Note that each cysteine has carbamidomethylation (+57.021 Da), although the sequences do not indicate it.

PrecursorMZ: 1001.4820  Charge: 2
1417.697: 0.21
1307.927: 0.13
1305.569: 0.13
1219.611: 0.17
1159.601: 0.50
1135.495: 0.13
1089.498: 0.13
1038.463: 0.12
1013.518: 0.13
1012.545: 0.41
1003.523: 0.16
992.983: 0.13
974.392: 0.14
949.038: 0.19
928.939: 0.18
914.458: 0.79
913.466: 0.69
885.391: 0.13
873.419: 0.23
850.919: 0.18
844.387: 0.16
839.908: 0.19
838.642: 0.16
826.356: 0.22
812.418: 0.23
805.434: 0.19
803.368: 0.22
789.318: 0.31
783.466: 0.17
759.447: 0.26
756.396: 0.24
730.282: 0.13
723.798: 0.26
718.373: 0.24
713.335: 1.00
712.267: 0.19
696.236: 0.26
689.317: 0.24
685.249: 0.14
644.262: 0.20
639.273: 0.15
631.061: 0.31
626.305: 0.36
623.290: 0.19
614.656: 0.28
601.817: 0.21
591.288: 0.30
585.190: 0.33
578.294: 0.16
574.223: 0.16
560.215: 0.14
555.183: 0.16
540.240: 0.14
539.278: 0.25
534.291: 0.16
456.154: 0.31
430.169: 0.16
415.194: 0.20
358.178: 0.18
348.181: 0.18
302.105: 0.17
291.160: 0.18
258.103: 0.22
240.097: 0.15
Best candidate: WDGDQQLFVTVSSTFSGK (prob. 0.99)
Mods: none
Chemical formula: C90H132N22O30
Calculated mass: 2000.9480 Da
Precursor mass error: +0.7 ppm
Observed mass: 2000.949 Da
Fragment matches: 713.335 y7, 913.466 y9, 1159.601 y11, 1012.545 y10, 626.305 y6, 585.190 b5-NH3, 456.154 b4-H2O, 539.278 y5, 756.396 y14-NH3++, 812.418 y8, 712.267 b6-H2O, 850.919 y16++, 1089.498 b9, 730.282 b6, 992.983 prec-NH3++

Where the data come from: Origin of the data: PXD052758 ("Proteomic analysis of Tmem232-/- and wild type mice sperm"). Source organism: Mus musculus. The sample: material: sperm from caudal epididymis; time: 8 weeks old; multiplexed genotypes: Tmem232 knockout and wild type. Enzymatic digestion was performed using trypsin. Measured on timsTOF Pro. Multiply charged fragments may be listed at their singly charged m/z, since the data were charge-deconvoluted.